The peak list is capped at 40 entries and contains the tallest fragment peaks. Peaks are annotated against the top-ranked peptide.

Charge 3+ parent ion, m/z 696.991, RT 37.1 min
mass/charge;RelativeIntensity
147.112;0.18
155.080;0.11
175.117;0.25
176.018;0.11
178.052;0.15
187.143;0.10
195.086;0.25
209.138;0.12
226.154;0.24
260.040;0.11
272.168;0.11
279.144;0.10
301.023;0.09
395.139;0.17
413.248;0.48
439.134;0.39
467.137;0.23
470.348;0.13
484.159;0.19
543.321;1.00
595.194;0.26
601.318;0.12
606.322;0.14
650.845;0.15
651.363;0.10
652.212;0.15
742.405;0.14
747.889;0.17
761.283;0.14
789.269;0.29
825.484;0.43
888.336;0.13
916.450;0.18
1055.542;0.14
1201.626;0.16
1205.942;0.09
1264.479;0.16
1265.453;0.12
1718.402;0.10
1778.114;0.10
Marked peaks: y1 (175.117); y5 (543.321); y5++ (272.168); y8 (825.484); y8++ (413.248); y11 (1201.626); y11++ (601.318); y12++ (650.845); y14++ (747.889); b4 (467.137); b5 (595.194); b6 (652.212); b7 (789.269); b7++ (395.139); b8 (888.336); b11 (1264.479); a4 (439.134); internal GP (155.080); internal GH (195.086); internal PK (226.154)
Interpretation: C(+39.99)EGHQGHVFNDGPKPTGLR, probability 0.35

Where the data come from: The sample was prepared from Nitrospira moscoviensis. The sample: run type: fraction series; strain: M-1; genome: NZ_CP011801.1; material: cells; medium: NOB mineral salts medium with nitrite; setting: membrane bioreactor, steady state; extract: soluble protein fraction, high pH reversed-phase fractionated; fraction: high pH fraction 4. Digestion of the proteins employed trypsin. Instrument used: Q Exactive.